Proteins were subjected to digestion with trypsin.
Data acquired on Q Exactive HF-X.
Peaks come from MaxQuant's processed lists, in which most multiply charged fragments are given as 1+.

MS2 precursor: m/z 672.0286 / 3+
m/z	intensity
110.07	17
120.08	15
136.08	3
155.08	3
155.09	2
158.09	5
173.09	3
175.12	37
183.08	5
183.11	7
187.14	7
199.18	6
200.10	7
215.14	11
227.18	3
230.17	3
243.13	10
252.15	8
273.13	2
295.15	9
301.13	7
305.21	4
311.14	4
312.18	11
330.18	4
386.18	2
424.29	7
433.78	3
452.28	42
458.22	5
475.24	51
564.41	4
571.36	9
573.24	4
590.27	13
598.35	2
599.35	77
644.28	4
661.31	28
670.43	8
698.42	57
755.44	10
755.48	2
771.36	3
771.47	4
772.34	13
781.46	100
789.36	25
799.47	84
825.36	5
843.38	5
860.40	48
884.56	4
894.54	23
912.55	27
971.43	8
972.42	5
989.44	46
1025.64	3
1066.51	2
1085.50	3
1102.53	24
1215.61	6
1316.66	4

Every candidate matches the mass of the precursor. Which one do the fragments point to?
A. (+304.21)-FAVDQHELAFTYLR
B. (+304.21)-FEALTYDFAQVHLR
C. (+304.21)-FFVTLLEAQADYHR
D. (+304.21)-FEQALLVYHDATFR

C, which is (+304.21)-FFVTLLEAQADYHR. Matched b and y ions per candidate: 2 for A, 2 for B, 17 for C and 2 for D.

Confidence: very high, 99%
Assignments: imm(H) 110.07, imm(F) 120.08, imm(Y) 136.08, y1-NH3 158.09, y1 175.12, int(TL-CO) 187.14, int(LL-CO) 199.18, int(AQ) 200.10, int(TL) 215.14, int(LL) 227.18, int(LE) 243.13, int(YH-CO) 273.13, y2-NH3 295.15, int(YH) 301.13, whole tag 305.21, y2 312.18, y6-H2O^2+ 386.18, a1 424.29, b1 452.28, y3-NH3 458.22, y3 475.24, a2 571.36, y4-NH3 573.24, y4 590.27, b2 599.35, y5-NH3 644.28, y5 661.31, a3 670.43, b3 698.42, y6-H2O 771.36, a4 771.47, y6-NH3 772.34, b4-H2O 781.46, y6 789.36, b4 799.47, y7-NH3 843.38, y7 860.40, a5 884.56, b5-H2O 894.54, b5 912.55, y8-H2O 971.43, y8-NH3 972.42, y8 989.44, b6 1025.64, y9-NH3 1085.50, y9 1102.53, y10 1215.61, y11 1316.66